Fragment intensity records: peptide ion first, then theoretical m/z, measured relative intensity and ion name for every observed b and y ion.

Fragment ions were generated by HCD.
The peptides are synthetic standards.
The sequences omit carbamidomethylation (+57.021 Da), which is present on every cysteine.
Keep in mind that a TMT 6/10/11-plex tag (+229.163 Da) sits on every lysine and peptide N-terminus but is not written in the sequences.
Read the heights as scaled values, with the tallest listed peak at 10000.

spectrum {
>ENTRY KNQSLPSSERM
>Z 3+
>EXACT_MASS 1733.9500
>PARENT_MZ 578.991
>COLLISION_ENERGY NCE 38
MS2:
458.78[10000] (b4(2+))
515.33[7798] (b5(2+))
706.32[6401] (y6)
415.27[4099] (b3(2+))
306.16[2400] (y2)
715.41[2200] (b9(2+))
607.37[2100] (b7(2+))
351.24[1700] (b2(2+))
294.22[1400] (b1(2+))
650.88[1100] (b8(2+))
906.43[1100] (y8)
150.06[900] (y1)
609.27[900] (y5)
819.40[800] (y7)
1148.54[700] (y10)
353.66[600] (y6(2+))
522.23[600] (y4)
587.43[500] (b1)
1029.65[500] (b5)
563.85[400] (b6(2+))
916.56[400] (b4)
1034.49[300] (y9)
829.53[200] (b3)
435.20[100] (y3)
}

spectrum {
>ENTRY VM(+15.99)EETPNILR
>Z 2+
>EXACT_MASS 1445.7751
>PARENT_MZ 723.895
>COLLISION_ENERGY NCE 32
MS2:
175.12[10000] (y1)
329.24[7368] (b1)
713.43[5791] (y6)
835.41[4736] (b5)
612.38[3684] (y5)
842.47[3157] (y7)
1046.50[3157] (b7)
734.36[2632] (b4)
971.52[2106] (y8)
1118.55[2106] (y9)
1272.67[2106] (b9)
605.32[1578] (b3)
1159.59[1578] (b8)
288.20[1053] (y2)
476.27[1053] (b2)
}

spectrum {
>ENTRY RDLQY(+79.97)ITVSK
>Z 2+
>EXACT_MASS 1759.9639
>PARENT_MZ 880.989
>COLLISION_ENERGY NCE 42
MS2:
463.31[10000] (y2)
376.28[8599] (y1)
501.30[7402] (b2)
386.27[6401] (b1)
663.42[3799] (y4)
562.38[3000] (y3)
614.38[2100] (b3)
742.44[1801] (b4)
776.51[1801] (y5)
493.24[1200] (b5(2+))
985.47[700] (b5)
1098.55[600] (b6)
1375.71[500] (y9)
}

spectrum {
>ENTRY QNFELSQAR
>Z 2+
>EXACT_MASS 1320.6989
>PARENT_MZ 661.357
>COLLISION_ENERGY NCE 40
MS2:
175.12[10000] (y1)
748.38[5698] (b4)
358.23[5000] (b1)
472.27[4500] (b2)
574.33[3000] (y5)
619.34[2600] (b3)
246.16[1899] (y2)
461.25[1400] (y4)
861.47[1400] (b5)
964.48[1200] (y8)
948.50[1000] (b6)
374.21[900] (y3)
703.37[900] (y6)
850.44[800] (y7)
287.67[700] (y5(2+))
1076.56[300] (b7)
352.19[100] (y6(2+))
}

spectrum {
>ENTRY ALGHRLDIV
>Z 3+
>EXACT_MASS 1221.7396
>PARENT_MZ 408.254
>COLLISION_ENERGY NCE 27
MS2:
496.80[10000] (b7(2+))
553.34[2500] (b8(2+))
118.09[1000] (y1)
382.74[300] (b5(2+))
471.31[300] (b3)
231.17[100] (y2)
301.21[100] (b1)
615.38[100] (y5)
}

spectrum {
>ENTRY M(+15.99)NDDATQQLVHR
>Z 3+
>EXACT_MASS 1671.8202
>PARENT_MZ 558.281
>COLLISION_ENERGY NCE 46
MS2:
175.12[10000] (y1)
721.30[6299] (b4)
312.18[4800] (y2)
411.25[4700] (y3)
524.33[4199] (y4)
652.39[3701] (y5)
491.25[2300] (b2)
792.34[2200] (b5)
377.21[2000] (b1)
780.45[1801] (y6)
606.28[1500] (b3)
881.50[700] (y7)
156.59[500] (y2(2+))
893.39[400] (b6)
206.13[200] (y3(2+))
952.53[200] (y8)
262.67[100] (y4(2+))
}

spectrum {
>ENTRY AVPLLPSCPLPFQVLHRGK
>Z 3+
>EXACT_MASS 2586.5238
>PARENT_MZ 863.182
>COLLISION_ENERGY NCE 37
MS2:
400.28[10000] (b2)
301.21[8501] (b1)
933.02[5898] (y14(2+))
723.50[5498] (b5)
610.41[4199] (b4)
1310.79[3000] (y9)
655.90[2600] (y9(2+))
376.28[2500] (y1)
760.97[2300] (y11(2+))
1094.63[1801] (y17(2+))
989.57[1000] (y15(2+))
433.30[900] (y2)
840.98[900] (y12(2+))
1520.93[900] (y11)
1067.61[700] (b8)
938.61[600] (y6)
497.33[500] (b3)
589.40[500] (y3)
726.46[500] (y4)
420.27[400] (y5(2+))
607.37[400] (y8(2+))
839.54[400] (y5)
}

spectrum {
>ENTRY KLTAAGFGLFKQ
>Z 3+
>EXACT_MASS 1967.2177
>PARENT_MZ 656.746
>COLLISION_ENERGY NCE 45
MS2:
401.28[10000] (b3(2+))
500.83[8701] (b6(2+))
602.88[7598] (b8(2+))
436.80[7100] (b4(2+))
504.33[6299] (y2)
472.32[5200] (b5(2+))
587.43[4500] (b1)
651.40[4299] (y3)
294.22[3999] (b1(2+))
350.76[3799] (b2(2+))
574.37[2800] (b7(2+))
821.51[2200] (y5)
700.51[1899] (b2)
872.60[1899] (b4)
801.56[1600] (b3)
1000.66[1600] (b6)
943.63[1400] (b5)
1204.75[1400] (b8)
147.08[1000] (y1)
764.49[900] (y4)
1025.60[600] (y7)
1147.72[600] (b7)
659.42[500] (b9(2+))
968.58[500] (y6)
1096.64[500] (y8)
1317.83[500] (b9)
1167.67[300] (y9)
1381.80[200] (y11)
}

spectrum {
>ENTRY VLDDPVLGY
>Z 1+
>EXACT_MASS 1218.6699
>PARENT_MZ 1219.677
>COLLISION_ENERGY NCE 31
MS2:
672.38[10000] (b4)
557.35[3301] (b3)
868.50[1801] (b6)
329.24[1600] (b1)
981.58[1100] (b7)
442.32[1000] (b2)
769.43[800] (b5)
1038.60[400] (b8)
548.31[300] (y5)
352.19[100] (y3)
}

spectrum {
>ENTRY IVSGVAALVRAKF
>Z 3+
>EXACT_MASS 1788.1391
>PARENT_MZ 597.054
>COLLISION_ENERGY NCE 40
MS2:
723.95[10000] (y12(2+))
343.25[6499] (b1)
594.38[5498] (y3)
685.44[5498] (b5)
827.52[5498] (b7)
756.48[5098] (b6)
586.38[5000] (b4)
674.42[4800] (y11(2+))
442.32[2700] (b2)
523.34[2500] (y2)
529.35[1600] (b3)
940.60[1600] (b8)
1347.83[1600] (y11)
1104.71[1500] (y8)
598.39[1400] (b10(2+))
630.90[1400] (y10(2+))
1033.67[700] (y7)
849.55[600] (y5)
962.63[600] (y6)
1260.80[600] (y10)
166.09[500] (y1)
425.28[500] (y5(2+))
552.86[500] (y8(2+))
750.48[500] (y4)
1446.90[500] (y12)
375.74[400] (y4(2+))
517.34[400] (y7(2+))
602.39[400] (y9(2+))
1039.67[400] (b9)
481.82[300] (y6(2+))
1203.78[300] (y9)
633.91[200] (b11(2+))
}

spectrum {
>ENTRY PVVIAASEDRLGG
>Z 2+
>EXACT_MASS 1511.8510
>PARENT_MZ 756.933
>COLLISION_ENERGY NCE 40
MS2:
402.25[10000] (y4)
426.29[8828] (b2)
525.36[8296] (b3)
638.44[4468] (b4)
517.27[3831] (y5)
709.48[3403] (b5)
988.51[2340] (y10)
875.42[2128] (y9)
780.52[1915] (b6)
1087.57[1702] (y11)
804.38[1170] (y8)
327.22[851] (b1)
733.35[745] (y7)
867.55[745] (b7)
1111.62[745] (b9)
1186.64[745] (y12)
246.14[638] (y3)
634.36[638] (b10(2+))
646.32[425] (y6)
996.59[425] (b8)
133.06[319] (y2)
}

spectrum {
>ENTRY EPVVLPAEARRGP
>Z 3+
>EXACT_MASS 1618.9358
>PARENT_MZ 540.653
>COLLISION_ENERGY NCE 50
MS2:
359.21[10000] (b1)
555.33[7998] (b3)
456.27[5801] (b2)
556.33[3999] (y5)
654.40[2000] (b4)
329.19[1700] (y3)
278.67[1500] (y5(2+))
173.09[1100] (y2)
853.46[1000] (y8)
427.24[900] (y8(2+))
116.07[600] (y1)
756.41[400] (y7)
483.78[300] (y9(2+))
378.71[200] (y7(2+))
485.29[200] (y4)
631.37[200] (y12(2+))
767.49[200] (b5)
966.55[200] (y9)
1065.62[100] (y10)
}

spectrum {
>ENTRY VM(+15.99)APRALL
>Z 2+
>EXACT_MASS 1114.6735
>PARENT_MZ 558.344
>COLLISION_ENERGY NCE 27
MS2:
492.80[10000] (b7(2+))
329.24[7300] (b1)
400.74[6802] (b5(2+))
787.45[4600] (y7)
436.25[3899] (b6(2+))
547.31[3799] (b3)
569.38[3201] (y5)
245.19[2700] (y2)
476.27[2600] (b2)
640.41[2000] (y6)
132.10[800] (y1)
}